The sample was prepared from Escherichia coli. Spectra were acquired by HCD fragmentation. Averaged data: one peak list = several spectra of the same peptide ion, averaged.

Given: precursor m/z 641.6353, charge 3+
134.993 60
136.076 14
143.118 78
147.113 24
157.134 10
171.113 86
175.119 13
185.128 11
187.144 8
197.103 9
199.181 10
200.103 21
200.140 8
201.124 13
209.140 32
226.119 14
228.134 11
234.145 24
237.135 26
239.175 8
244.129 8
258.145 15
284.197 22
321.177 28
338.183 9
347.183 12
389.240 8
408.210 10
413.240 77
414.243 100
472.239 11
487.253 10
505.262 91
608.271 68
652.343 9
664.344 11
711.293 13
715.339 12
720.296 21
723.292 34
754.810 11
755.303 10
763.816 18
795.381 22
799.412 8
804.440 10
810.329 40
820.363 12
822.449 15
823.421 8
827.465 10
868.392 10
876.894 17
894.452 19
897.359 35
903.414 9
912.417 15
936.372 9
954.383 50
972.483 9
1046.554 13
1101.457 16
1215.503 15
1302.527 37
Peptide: VALLSHSNFGSSDCPSSSK
Confidence: 99%
Lower-ranked matches: none
Modifications: none; Formula: C80H127N23O30S
Labelled peaks: 147.113: y1; 234.145: y2; 321.177: y3; 408.210: y4; 505.262: y5; 608.271: y6; 723.292: y7; 810.329: y8; 897.359: y9; 954.383: y10; 1101.457: y11; 1215.503: y12; 1302.527: y13; 720.296: y14^2; 763.816: y15^2; 876.894: y17^2; 912.417: y18^2; 171.113: b2; 284.197: b3; 822.449: b8; 487.253: y5-H2O; 244.129: y5-H2O^2; 936.372: y10-H2O; 711.293: y14-H2O^2; 754.810: y15-H2O^2; 755.303: y15-NH3^2; 903.414: y18-H2O^2; 804.440: b8-H2O; 143.118: a2; 157.134: AL-CO internal; 185.128: AL internal; 201.124: LS internal; 338.183: LSH internal